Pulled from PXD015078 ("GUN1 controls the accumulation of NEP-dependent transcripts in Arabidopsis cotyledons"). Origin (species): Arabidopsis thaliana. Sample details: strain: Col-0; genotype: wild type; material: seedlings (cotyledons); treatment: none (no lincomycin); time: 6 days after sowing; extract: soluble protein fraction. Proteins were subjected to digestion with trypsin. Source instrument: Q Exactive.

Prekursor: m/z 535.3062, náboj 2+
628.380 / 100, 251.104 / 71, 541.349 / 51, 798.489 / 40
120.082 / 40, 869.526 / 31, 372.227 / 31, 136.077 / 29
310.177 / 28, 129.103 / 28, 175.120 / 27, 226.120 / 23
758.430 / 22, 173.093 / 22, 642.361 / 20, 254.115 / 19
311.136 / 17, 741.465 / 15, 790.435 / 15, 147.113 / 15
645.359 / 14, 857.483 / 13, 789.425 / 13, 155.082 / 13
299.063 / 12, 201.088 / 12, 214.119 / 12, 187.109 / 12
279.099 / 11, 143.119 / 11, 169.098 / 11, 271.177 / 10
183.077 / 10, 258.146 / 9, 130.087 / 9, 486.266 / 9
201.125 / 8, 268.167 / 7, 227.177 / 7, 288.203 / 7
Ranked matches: {"EAAGISPGLVR": "secure"}
Chemical formula: C46H80N14O15
Bonds covered: 6 of 10
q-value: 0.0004
Measured neutral mass: 1068.598 Da
Residues whose order the peaks leave open: E1-A2, P7-V10
Assignments:
155.08  int PG
173.09  a2
175.12  y1
183.08  b2-18
201.09  b2
201.13  int IS
254.12  b3-18
258.15  int GIS
268.17  int PGL
271.18  y5^2
311.14  b4-18
541.35  y5
628.38  y6
741.47  y7
798.49  y8
869.53  y9